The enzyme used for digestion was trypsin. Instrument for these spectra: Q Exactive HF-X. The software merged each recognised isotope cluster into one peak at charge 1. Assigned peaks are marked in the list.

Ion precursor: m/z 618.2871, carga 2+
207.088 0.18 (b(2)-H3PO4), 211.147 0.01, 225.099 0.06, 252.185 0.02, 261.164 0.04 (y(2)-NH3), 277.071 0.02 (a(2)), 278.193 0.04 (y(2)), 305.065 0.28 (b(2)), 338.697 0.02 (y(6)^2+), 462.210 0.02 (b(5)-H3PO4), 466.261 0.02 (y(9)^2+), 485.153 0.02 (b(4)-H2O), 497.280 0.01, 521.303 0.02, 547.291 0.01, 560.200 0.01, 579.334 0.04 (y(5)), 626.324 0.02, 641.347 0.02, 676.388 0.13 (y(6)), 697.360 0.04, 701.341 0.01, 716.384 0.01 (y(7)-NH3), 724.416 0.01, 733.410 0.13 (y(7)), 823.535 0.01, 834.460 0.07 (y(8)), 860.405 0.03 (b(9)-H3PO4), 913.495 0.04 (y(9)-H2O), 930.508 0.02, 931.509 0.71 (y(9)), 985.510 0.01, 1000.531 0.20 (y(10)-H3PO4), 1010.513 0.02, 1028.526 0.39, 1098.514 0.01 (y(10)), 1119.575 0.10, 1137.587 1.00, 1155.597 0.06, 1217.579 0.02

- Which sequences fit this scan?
  HS(ph)PTGPPGFPR(+6)
P(correct): 0.99